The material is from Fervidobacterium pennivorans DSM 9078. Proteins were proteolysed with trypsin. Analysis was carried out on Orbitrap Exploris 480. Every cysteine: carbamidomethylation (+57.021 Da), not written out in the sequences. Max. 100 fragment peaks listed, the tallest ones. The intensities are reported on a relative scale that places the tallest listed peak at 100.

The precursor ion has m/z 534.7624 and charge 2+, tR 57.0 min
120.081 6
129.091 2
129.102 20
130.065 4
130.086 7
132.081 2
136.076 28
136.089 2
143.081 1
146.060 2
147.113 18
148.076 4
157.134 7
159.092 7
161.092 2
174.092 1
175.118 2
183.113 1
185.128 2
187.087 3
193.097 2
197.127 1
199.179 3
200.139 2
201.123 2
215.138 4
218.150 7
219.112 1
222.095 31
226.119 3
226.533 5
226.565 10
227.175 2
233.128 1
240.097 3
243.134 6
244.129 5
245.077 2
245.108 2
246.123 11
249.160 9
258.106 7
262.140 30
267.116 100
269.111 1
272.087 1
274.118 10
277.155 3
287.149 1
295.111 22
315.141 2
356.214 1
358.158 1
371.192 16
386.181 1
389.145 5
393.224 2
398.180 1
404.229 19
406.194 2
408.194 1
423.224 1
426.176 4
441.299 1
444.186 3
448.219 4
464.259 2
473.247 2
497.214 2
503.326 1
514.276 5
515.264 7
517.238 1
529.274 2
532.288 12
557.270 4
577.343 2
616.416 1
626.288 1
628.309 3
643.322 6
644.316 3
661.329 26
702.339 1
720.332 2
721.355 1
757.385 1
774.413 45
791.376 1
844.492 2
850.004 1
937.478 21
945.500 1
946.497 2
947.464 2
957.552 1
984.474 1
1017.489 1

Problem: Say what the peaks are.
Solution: y1 +K 147.113; y2 +A 218.150; y3 +W 404.229; y4 +Q 532.288; y5 +E 661.329; y6 +I 774.413; y7 +Y 937.478; b2 +MY 295.111; b3 +I 408.194; y1-18 129.102; y1-17 130.086; y2-18 200.139; y2-17 201.123; y4-18 514.276; y4-17 515.264; y5-18 643.322; y6-17 757.385; a2 267.116; int IE-28 215.138; int IE 243.134; int YI-28 249.160; int YI 277.155; int IEQ 371.192; int QWA 386.181; int YIE 406.194; int EQW-18 426.176; int EQW 444.186; int IEQW 557.270; immonium Y 136.076; immonium W 159.092

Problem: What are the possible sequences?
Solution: MYIEQWAK 99%

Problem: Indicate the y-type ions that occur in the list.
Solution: y1, y2, y3, y4, y5, y6 and y7.

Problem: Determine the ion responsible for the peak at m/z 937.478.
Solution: m/z 937.478: y7, the last 7 residues (YIEQWAK), charge 1+.